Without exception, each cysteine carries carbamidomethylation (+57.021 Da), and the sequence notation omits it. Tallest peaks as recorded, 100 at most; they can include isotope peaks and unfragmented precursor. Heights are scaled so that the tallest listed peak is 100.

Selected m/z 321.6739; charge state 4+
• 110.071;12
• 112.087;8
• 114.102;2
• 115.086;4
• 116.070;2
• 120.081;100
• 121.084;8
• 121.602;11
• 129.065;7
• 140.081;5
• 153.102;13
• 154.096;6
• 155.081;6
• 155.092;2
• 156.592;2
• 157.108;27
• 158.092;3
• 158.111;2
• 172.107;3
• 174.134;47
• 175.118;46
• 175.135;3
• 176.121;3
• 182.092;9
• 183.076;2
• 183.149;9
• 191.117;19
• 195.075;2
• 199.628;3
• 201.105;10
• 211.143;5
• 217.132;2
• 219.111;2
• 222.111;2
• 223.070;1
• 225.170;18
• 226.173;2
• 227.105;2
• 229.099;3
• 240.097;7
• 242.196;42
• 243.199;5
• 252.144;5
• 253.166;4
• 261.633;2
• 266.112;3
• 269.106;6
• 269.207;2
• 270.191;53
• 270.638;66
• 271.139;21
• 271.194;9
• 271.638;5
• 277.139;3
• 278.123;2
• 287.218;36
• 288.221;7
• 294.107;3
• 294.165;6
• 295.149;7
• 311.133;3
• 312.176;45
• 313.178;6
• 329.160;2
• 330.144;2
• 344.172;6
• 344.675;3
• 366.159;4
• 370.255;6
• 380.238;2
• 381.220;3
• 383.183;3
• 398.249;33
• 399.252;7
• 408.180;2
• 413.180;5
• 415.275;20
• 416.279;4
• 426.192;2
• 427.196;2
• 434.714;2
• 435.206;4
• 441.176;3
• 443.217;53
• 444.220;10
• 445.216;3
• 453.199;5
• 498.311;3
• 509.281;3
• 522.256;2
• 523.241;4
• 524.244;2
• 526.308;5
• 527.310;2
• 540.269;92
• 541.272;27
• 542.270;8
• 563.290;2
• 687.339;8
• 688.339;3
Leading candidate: RIQQAFPMHR
How sure: secure
Molecular formula: C56H90N20O13S; Theoretical neutral mass: 1282.6717 Da; Precursor error: -4.0 ppm; Protein match: tRNA (adenine(37)-N6)-methyltransferase (TRMO, Q9BU70); Protein's organism: Homo sapiens; Residues whose order the peaks leave open: R1-I2
Annotated peaks: imm(H) at 110.071 | imm(R-17) at 112.087 | imm(F) at 120.081 | imm(F) iso1 at 121.084 | y2(2+) at 156.592 | y1-18 at 157.108 | y1-17 at 158.092 | y1-18 iso1 at 158.111 | y1 at 175.118 | y1 iso1 at 176.121 | b3-17(2+) at 191.117 | b3(2+) at 199.628 | PM-28 internal at 201.105 | AF internal at 219.111 | y3(2+) at 222.111 | PM internal at 229.099 | a2 at 242.196 | a2 iso1 at 243.199 | b2-17 at 253.166 | MH internal at 269.106 | b2 at 270.191 | y4(2+) at 270.638 | y4(2+) iso1 at 271.139 | b2 iso1 at 271.194 | y4(2+) iso2 at 271.638 | y2-18 at 294.165 | y2-17 at 295.149 | y2 at 312.176 | y2 iso1 at 313.178 | y5(2+) at 344.172 | y5(2+) iso1 at 344.675 | PMH internal at 366.159 | a3 at 370.255 | b3-18 at 380.238 | b3-17 at 381.220 | b3 at 398.249 | b3 iso1 at 399.252 | y3-17 at 426.192 | y7-17(2+) at 435.206 | y3 at 443.217 | QAFP internal at 444.220 | a4 at 498.311 | b4-17 at 509.281 | y4-18 at 522.256 | y4-17 at 523.241 | y4-17 iso1 at 524.244 | b4 at 526.308 | b4 iso1 at 527.310 | y4 at 540.269 | y4 iso1 at 541.272 | y5 at 687.339 | y5 iso1 at 688.339

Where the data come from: This one is from Homo sapiens. Which fragmentation method? HCD.